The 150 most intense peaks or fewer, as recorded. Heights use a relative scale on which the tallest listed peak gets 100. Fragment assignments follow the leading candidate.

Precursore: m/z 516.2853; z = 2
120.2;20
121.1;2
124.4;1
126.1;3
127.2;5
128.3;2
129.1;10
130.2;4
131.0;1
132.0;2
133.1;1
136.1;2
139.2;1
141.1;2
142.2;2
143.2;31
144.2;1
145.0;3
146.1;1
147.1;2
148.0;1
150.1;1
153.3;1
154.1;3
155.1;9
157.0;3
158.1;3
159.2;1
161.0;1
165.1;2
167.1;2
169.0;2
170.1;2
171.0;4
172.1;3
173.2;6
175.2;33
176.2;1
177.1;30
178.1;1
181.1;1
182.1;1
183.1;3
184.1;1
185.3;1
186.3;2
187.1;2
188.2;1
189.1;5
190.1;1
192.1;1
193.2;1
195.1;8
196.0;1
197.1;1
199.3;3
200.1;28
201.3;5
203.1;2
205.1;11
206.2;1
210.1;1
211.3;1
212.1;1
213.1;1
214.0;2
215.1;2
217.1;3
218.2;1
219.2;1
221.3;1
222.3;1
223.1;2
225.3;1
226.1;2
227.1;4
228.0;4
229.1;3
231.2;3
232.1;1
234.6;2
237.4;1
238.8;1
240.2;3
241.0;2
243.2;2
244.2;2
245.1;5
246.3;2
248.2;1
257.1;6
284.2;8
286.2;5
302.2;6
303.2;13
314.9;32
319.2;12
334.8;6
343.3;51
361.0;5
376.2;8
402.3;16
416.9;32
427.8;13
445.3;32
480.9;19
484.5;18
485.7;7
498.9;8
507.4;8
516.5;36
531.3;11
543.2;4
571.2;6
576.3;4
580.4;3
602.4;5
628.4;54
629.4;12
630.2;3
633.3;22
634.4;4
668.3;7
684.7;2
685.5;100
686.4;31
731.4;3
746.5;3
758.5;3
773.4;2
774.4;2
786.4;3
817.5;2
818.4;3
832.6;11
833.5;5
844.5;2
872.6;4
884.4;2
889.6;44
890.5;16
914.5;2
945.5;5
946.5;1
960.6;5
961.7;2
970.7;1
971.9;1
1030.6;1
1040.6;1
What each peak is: 175.2 (y(1)); 303.2 (y(2)); 402.3 (y(3)); 531.3 (y(4)); 628.4 (y(5)); 314.9 (y(5)++); 685.5 (y(6)); 343.3 (y(6)++); 832.6 (y(7)); 416.9 (y(7)++); 889.6 (y(8)); 445.3 (y(8)++); 960.6 (y(9)); 480.9 (y(9)++); 143.2 (b(2)); 200.1 (b(3)); 872.6 (y(8)-NH3); 319.2 (a(4)); 376.2 (a(5)); 120.2 (F immonium); 629.4 (y(5) 13C); 686.4 (y(6) 13C); 833.5 (y(7) 13C); 890.5 (y(8) 13C); 961.7 (y(9) 13C)
Putative peptide: AAGFGPEVKR
Probability: 99%
Also possible: none
Modifications: none
Molecular formula: C46H74N14O13
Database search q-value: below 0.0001
From protein: Glutamyl-tRNA(Gln) amidotransferase subunit A (gatA, I7FB57)
Residues: 357-366
Precursor neutral mass: 1030.556 Da
Stretches of unproven order: none

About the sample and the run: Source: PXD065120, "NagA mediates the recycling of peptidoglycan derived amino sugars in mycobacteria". The sample derives from Mycolicibacterium smegmatis. Sample conditions: material: whole cells; medium: Middlebrook 7H9; time: mid-exponential phase (OD600 0.8); genotype: wild type. The protease here was trypsin. Source instrument: Orbitrap Fusion. Fragment tolerance: 0.5 m/z.